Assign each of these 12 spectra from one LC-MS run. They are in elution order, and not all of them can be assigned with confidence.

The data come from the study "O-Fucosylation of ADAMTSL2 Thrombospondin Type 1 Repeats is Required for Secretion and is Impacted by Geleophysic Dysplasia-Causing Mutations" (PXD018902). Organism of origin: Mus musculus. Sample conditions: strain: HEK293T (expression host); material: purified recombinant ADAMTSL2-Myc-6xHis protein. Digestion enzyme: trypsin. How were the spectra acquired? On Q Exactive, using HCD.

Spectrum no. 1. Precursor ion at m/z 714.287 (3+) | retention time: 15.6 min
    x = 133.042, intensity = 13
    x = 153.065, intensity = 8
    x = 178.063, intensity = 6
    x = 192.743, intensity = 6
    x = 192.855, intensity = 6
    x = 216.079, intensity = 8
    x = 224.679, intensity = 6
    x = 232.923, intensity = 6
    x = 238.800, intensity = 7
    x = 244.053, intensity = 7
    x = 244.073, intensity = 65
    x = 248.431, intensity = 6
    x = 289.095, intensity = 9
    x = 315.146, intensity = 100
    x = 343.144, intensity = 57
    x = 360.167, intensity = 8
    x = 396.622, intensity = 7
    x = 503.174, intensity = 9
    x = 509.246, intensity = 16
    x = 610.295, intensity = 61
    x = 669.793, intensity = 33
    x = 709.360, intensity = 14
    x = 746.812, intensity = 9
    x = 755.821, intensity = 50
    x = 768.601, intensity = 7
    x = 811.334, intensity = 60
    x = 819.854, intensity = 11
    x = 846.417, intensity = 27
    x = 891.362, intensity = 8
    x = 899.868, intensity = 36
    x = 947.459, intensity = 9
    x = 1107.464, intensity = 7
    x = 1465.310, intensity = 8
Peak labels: 133.042 (immonium C(cam)), 216.079 (a2), 244.073 (b2), 289.095 (C[Carbamidomethyl]Q internal), 315.146 (a3), 343.144 (b3), 503.174 (b4), 509.246 (y4), 610.295 (y5), 669.793 (y12++), 709.360 (y6), 746.812 (y14-H2O++), 755.821 (y14++), 811.334 (y15-NH3++), 819.854 (y15++), 846.417 (y7), 891.362 (y16-NH3++), 899.868 (y16++), 947.459 (y8)
Putative IDs:
1. [Delta:H(2)C(2)]-C[Carbamidomethyl]GVC[Carbamidomethyl]QGDGSSC[Carbamidomethyl]THVTGNYR (highly likely, 90%)
Mods: an acetaldehyde adduct on the N-terminus, carbamidomethylation on C1, carbamidomethylation on C4 and carbamidomethylation on C11; Backbone bonds with an ion: 10 of 18; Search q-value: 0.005; Protein's organism: Mus musculus

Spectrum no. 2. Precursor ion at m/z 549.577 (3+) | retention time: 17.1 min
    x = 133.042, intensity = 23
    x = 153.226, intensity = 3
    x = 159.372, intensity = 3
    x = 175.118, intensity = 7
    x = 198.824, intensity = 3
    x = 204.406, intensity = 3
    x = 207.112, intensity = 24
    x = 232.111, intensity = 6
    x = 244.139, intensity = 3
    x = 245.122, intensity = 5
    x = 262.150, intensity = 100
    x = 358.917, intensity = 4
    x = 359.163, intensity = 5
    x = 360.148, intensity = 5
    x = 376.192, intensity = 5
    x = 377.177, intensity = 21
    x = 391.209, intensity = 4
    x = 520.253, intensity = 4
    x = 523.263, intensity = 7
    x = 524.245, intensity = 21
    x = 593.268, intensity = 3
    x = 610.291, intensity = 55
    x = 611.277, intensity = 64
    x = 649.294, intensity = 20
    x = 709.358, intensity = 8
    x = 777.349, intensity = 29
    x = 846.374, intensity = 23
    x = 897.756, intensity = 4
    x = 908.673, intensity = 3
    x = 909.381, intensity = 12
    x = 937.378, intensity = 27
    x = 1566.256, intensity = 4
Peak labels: 133.042 (immonium C(cam)), 175.118 (y1), 207.112 (a2), 244.139 (y2-H2O), 245.122 (y2-NH3), 262.150 (y2), 359.163 (y3-H2O), 360.148 (y3-NH3), 377.177 (y3), 391.209 (b3), 520.253 (b4), 524.245 (y4), 593.268 (y5-H2O), 611.277 (y5), 649.294 (b5), 777.349 (b6), 909.381 (a7), 937.378 (b7)
Putative IDs:
1. SFREEQC[Carbamidomethyl]VSFN[Deamidated]SR (almost certain, 99%)
Mods: carbamidomethylation on C7 and deamidation on N11; Formula: C68H103N21O25S; Backbone bonds with an ion: 10 of 12; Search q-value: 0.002; Protein's organism: Mus musculus

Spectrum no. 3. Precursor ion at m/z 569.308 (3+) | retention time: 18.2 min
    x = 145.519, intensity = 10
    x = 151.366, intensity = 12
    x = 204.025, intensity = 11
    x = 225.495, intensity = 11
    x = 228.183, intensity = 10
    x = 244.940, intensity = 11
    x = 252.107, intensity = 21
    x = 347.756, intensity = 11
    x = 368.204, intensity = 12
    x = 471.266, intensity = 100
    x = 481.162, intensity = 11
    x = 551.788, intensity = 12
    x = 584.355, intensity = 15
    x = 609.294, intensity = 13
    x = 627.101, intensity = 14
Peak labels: 252.107 (b2), 471.266 (y5), 584.355 (y6)
Putative IDs:
1. NHLGYSLVTHIPAGAR (about even, 60%)

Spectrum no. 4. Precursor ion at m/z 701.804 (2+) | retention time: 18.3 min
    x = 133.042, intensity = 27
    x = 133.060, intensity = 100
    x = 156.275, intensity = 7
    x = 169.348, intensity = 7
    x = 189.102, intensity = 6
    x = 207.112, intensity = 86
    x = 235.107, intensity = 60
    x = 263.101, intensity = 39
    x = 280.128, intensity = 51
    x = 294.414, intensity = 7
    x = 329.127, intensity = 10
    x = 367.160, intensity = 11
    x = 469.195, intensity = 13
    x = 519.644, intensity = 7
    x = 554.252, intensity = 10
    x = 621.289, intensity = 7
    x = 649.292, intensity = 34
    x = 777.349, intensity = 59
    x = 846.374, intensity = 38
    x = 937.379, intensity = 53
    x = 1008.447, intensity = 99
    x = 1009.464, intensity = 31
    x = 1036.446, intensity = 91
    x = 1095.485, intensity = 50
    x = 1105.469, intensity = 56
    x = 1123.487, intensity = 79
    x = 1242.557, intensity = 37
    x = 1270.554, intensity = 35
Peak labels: 133.042 (immonium C(cam)), 133.060 (y1), 207.112 (a2), 235.107 (b2), 263.101 (y2-NH3), 280.128 (y2), 367.160 (y3), 469.195 (b7++), 649.292 (b5), 777.349 (b6), 937.379 (b7), 1008.447 (a8), 1036.446 (b8), 1095.485 (a9), 1105.469 (b9-H2O), 1123.487 (b9), 1242.557 (a10), 1270.554 (b10)
Putative IDs:
1. SFREEQC[Carbamidomethyl]VSFN (almost certain, 99%)
Mods: carbamidomethylation on C7; Formula: C59H87N17O21S; Backbone bonds with an ion: 7 of 10; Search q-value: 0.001; Protein's organism: Mus musculus

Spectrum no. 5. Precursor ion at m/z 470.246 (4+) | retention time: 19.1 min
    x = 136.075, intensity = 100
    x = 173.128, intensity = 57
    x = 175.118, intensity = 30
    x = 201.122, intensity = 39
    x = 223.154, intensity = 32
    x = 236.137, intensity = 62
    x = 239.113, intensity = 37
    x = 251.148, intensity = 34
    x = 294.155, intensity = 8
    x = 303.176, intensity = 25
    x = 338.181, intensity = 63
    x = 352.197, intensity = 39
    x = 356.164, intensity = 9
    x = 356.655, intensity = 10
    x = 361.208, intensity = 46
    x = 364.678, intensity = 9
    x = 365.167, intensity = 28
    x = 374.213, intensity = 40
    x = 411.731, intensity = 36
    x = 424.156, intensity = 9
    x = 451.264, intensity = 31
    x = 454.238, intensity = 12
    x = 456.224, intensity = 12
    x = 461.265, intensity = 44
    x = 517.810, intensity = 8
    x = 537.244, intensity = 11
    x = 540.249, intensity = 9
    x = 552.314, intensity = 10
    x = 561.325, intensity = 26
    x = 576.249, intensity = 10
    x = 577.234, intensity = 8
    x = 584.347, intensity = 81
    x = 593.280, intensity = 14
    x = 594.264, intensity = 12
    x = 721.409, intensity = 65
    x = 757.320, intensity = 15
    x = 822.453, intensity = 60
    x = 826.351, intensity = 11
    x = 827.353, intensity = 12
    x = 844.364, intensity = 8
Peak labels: 136.075 (immonium Y), 173.128 (SL-CO internal), 175.118 (y1), 201.122 (SL internal), 223.154 (HL-CO internal), 236.137 (y5++), 239.113 (TH internal), 251.148 (HL internal), 303.176 (y3), 338.181 (VTH internal), 352.197 (THI internal), 361.208 (y7++), 374.213 (y4), 411.731 (y8++), 424.156 (b4), 451.264 (LVTH internal), 454.238 (y5-NH3), 461.265 (y9++), 517.810 (y10++), 537.244 (b5), 552.314 (y11-H2O++), 561.325 (y11++), 576.249 (b6-H2O), 577.234 (b6-NH3), 584.347 (y6), 594.264 (b6), 721.409 (y7), 757.320 (b7), 822.453 (y8), 826.351 (b8-H2O), 844.364 (b8)
Putative IDs:
1. GNN[Deamidated]HLGYSLVTHIPAGAR (about even, 50%)
2. GN[Deamidated]NHLGYSLVTHIPAGAR (about even, 45%)
Protein's organism: Mus musculus

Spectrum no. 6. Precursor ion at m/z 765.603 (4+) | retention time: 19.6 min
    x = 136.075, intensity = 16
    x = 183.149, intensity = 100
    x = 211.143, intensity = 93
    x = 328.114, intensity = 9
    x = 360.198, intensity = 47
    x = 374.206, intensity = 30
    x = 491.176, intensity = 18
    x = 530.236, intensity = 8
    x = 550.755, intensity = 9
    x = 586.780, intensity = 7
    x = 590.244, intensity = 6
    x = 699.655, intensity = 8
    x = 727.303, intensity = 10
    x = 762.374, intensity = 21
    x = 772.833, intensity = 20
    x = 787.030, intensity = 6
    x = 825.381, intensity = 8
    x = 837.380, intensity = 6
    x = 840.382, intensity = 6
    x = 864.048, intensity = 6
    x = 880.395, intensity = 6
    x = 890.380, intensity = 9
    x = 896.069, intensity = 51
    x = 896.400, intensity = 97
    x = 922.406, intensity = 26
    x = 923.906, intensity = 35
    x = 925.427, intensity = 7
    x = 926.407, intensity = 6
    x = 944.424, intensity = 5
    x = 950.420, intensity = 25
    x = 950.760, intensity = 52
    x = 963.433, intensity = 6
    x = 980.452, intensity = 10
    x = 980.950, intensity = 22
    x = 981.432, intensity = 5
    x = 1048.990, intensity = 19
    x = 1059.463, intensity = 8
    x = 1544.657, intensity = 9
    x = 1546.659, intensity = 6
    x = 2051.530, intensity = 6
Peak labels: 136.075 (immonium Y), 183.149 (a2), 211.143 (b2), 328.114 (PDD internal), 360.198 (y3), 374.206 (b3), 491.176 (YPDD internal), 530.236 (y9++), 550.755 (b9++), 586.780 (y10++), 590.244 (PDDYV internal), 699.655 (y18+++), 727.303 (PDDYVH internal), 762.374 (y7), 772.833 (y13++), 787.030 (y20+++), 825.381 (y21+++), 880.395 (y15++), 896.069 (y23+++), 896.400 (y23+++ 13C), 922.406 (y8), 923.906 (y16++), 944.424 (b16++), 950.420 (y24+++), 950.760 (y24+++ 13C), 963.433 (b8), 980.452 (y17++), 980.950 (y17++ 13C), 1048.990 (y18++), 1059.463 (y9), 1544.657 (y13)
Putative IDs:
1. PLYPDDYVHISSKPC[Carbamidomethyl]DLHC[Carbamidomethyl]STVDGQR (almost certain, 99%)
Mods: carbamidomethylation on C15 and carbamidomethylation on C19; Formula: C131H199N37O44S2; Backbone bonds with an ion: 14 of 25; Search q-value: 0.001; Protein's organism: Mus musculus

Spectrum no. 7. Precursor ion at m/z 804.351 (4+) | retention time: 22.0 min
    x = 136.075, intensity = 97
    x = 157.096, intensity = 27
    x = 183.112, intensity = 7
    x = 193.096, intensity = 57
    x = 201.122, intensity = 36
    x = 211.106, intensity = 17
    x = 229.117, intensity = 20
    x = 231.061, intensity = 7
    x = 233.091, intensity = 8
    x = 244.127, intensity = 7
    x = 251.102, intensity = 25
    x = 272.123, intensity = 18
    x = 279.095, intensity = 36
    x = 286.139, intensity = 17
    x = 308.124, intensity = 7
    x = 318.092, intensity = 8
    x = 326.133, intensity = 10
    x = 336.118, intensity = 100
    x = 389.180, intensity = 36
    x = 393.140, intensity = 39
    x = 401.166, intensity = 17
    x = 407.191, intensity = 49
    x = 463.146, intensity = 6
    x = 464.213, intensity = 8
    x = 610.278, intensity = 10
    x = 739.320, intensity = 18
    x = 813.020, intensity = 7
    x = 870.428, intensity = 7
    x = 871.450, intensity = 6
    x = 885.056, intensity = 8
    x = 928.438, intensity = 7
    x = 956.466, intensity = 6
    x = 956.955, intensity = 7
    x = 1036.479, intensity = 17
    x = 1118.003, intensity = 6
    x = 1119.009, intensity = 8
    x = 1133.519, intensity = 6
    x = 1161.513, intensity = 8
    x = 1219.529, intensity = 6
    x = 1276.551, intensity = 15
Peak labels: 136.075 (immonium Y), 157.096 (GV internal), 201.122 (VE-CO internal), 211.106 (VE-H2O internal), 229.117 (VE internal), 231.061 (DD internal), 251.102 (a2), 272.123 (DGV internal), 279.095 (b2), 286.139 (GVE internal), 308.124 (a3), 318.092 (DDS internal), 336.118 (b3), 401.166 (DGVE internal), 610.278 (y5), 739.320 (y6), 813.020 (y20+++), 870.428 (y15++), 956.466 (y16++), 1036.479 (y17++), 1118.003 (y18++), 1161.513 (y19++), 1276.551 (y21++)
Putative IDs:
1. YDGVEVDDSYC[Carbamidomethyl]D[Carbamidomethyl]ALTRPEPVHEFC[Carbamidomethyl]AGR (less likely, 25%)
2. YDGVEVDDSYC[Carbamidomethyl]DALTRPEPVH[Carbamidomethyl]EFC[Carbamidomethyl]AGR (less likely, 15%)

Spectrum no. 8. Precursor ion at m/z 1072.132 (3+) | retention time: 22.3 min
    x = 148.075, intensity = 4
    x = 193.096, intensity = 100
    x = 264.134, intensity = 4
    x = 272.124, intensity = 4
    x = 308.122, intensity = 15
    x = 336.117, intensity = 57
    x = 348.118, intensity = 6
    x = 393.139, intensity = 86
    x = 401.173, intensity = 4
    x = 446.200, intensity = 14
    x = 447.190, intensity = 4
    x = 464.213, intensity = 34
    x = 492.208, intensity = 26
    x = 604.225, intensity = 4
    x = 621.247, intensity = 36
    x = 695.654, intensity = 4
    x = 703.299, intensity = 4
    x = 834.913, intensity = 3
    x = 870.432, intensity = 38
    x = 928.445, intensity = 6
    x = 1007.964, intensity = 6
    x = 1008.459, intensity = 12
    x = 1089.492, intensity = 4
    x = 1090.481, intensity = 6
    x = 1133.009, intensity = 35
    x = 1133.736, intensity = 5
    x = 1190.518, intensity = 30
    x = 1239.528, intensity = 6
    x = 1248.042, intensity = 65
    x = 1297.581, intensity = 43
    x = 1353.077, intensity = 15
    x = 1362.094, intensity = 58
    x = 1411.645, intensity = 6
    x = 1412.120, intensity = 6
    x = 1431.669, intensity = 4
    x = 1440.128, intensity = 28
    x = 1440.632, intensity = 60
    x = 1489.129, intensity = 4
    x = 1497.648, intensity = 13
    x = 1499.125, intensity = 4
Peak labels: 193.096 (a1), 272.124 (DGV internal), 308.122 (a2), 336.117 (b2), 393.139 (b3), 464.213 (a4), 492.208 (b4), 621.247 (b5), 834.913 (y14++), 870.432 (y15++), 1007.964 (y17++), 1008.459 (y17++ 13C), 1089.492 (y18++), 1133.009 (y19++), 1190.518 (y20++), 1239.528 (y21-NH3++), 1248.042 (y21++), 1297.581 (y22++), 1353.077 (y23-H2O++), 1362.094 (y23++), 1440.128 (y25++), 1440.632 (y25++ 13C), 1489.129 (y26-NH3++), 1497.648 (y26++)
Putative IDs:
1. [Carbamidomethyl]-YDGVEVDDSYC[Carbamidomethyl]DALTRPEPVHEFC[Carbamidomethyl]AGR (less likely, 35%)

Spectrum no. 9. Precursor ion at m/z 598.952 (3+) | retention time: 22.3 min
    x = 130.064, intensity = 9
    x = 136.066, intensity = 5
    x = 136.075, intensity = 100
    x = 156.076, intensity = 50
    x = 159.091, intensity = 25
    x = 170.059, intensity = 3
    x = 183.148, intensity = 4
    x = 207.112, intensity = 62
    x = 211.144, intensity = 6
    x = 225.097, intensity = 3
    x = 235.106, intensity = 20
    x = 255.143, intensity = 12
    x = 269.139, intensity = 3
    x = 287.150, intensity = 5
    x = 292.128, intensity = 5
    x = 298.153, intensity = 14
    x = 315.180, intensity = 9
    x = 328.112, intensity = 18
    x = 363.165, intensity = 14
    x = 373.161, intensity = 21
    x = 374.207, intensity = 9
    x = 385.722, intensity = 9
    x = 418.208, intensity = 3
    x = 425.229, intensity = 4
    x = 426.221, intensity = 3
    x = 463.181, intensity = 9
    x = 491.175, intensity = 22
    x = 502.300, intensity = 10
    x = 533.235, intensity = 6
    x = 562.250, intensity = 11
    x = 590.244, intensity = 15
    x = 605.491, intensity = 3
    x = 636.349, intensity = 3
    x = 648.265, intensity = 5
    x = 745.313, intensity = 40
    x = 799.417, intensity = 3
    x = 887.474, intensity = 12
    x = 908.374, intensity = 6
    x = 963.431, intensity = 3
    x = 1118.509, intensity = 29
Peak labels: 136.075 (immonium Y), 156.076 (y1), 159.091 (immonium W), 183.148 (PL-CO internal), 207.112 (a2), 211.144 (PL internal), 235.106 (b2), 255.143 (y2), 292.128 (YQ internal), 315.180 (WK internal), 328.112 (PDD internal), 363.165 (b3), 373.161 (y6++), 374.207 (PLY internal), 418.208 (y3), 491.175 (YPDD internal), 502.300 (KPLY internal), 533.235 (y4), 590.244 (PDDYV internal), 648.265 (y5), 745.313 (y6), 887.474 (b7), 908.374 (y7), 1118.509 (y9)
Putative IDs:
1. AYQWKPLYPDDYVH (almost certain, 99%)
Mods: none; Formula: C87H115N19O23; Backbone bonds with an ion: 10 of 13; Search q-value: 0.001; Protein's organism: Mus musculus

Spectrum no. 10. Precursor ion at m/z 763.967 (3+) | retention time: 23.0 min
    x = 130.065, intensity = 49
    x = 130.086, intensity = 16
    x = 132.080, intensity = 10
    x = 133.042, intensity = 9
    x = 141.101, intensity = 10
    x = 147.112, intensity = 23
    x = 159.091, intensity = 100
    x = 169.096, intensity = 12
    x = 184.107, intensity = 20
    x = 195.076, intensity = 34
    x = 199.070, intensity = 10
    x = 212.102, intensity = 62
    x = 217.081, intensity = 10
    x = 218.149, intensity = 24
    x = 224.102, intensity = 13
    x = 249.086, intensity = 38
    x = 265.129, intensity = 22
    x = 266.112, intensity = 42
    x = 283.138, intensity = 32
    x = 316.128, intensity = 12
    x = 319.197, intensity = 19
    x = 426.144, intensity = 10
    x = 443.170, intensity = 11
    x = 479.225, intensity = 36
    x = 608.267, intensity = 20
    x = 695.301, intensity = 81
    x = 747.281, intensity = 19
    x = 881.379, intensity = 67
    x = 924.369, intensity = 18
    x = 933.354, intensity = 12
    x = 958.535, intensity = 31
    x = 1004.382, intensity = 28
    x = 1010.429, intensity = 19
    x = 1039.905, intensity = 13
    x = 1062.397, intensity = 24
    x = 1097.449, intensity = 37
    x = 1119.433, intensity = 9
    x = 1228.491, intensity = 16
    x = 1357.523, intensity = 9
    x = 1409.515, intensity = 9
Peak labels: nothing assigned
Putative IDs: none found

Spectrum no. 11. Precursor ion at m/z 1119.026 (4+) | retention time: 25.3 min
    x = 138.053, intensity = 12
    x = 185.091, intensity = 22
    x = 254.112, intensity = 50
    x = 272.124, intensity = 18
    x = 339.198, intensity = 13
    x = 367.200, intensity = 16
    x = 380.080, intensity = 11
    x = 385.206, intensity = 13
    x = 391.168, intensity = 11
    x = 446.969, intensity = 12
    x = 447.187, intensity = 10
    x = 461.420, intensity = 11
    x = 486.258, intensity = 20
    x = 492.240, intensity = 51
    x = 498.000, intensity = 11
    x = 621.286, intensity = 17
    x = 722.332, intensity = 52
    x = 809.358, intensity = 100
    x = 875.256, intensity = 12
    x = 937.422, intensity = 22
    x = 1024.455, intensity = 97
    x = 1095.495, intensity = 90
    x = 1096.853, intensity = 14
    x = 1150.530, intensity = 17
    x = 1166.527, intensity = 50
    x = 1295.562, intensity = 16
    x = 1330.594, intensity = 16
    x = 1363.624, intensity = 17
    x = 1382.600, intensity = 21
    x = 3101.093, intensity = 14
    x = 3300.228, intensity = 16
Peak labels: 185.091 (b2), 254.112 (b3-H2O), 272.124 (b3), 367.200 (b4-H2O), 385.206 (b4), 486.258 (b5), 492.240 (y4), 621.286 (y5), 722.332 (y6), 809.358 (y7), 937.422 (y8), 1024.455 (y9), 1095.495 (y10), 1166.527 (y11), 1295.562 (y12), 1382.600 (y13)
Putative IDs:
1. SPSITFEYTLLQSPHM[Oxidation]HHLPPVYYSFSEAASQSTESTER selected as M+2 (more likely than not, 75%)
2. SPSITFEYTLLQSPH[Oxidation]MHHLPPVYYSFSEAASQSTESTER selected as M+2 (less likely, 5%)
3. SPSITFEYTLLQSPHMH[Oxidation]HLPPVYYSFSEAASQSTESTER selected as M+2 (less likely, 5%)
4. SPSITFEYTLLQSPHMHH[Oxidation]LPPVYYSFSEAASQSTESTER selected as M+2 (less likely, 5%)
Protein's organism: Mus musculus

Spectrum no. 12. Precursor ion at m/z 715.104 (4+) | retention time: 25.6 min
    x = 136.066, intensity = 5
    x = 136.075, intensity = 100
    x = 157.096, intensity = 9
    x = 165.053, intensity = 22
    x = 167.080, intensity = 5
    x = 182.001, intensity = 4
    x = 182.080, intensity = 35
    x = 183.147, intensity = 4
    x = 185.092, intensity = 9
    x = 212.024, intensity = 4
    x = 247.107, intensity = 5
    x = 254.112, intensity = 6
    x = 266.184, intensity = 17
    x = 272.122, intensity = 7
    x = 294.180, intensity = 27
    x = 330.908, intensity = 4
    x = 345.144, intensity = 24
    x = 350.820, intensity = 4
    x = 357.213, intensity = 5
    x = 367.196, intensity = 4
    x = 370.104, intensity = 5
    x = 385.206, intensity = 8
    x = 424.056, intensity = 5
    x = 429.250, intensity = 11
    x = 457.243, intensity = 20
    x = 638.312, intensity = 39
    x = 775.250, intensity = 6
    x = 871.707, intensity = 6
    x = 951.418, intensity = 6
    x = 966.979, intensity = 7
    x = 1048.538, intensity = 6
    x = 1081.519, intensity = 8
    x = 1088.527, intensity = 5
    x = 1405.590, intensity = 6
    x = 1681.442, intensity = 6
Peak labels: 136.075 (immonium Y), 157.096 (a2), 167.080 (b2-H2O), 182.080 (y1), 185.092 (b2), 254.112 (b3-H2O), 272.122 (b3), 294.180 (PPV internal), 345.144 (y2), 357.213 (a4), 367.196 (b4-H2O), 385.206 (b4), 457.243 (PPVY internal), 638.312 (y5), 966.979 (y16++), 1048.538 (y17++)
Putative IDs:
1. SPSITFEYTLLQSPHMHHLPPVYY (highly likely, 90%)
Mods: none; Formula: C135H193N31O36S; Backbone bonds with an ion: 8 of 23; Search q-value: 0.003; Protein's organism: Mus musculus